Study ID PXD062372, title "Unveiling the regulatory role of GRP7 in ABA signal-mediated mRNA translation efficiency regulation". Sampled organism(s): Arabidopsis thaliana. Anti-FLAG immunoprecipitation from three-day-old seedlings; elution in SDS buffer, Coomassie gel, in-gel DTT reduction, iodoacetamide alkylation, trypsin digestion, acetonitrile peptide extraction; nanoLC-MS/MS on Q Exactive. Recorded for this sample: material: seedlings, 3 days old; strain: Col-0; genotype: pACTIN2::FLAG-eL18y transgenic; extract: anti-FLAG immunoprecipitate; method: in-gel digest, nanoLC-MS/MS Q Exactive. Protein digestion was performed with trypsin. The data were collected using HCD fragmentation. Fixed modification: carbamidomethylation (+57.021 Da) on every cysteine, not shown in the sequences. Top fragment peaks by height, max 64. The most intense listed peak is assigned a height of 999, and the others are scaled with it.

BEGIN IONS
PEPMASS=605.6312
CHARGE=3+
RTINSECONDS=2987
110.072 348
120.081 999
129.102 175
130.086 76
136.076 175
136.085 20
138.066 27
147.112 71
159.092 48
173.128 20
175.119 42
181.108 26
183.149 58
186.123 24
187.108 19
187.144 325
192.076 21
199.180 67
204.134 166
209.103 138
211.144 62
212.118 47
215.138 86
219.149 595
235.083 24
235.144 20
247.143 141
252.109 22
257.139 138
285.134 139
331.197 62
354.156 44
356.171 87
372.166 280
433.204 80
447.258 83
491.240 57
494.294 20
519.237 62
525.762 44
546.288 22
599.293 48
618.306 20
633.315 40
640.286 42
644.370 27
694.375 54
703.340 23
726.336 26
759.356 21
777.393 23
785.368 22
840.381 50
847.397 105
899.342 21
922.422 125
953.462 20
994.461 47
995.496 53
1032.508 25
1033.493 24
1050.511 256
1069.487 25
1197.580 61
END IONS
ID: no peptide assigned
Neutral mass: 1813.872 Da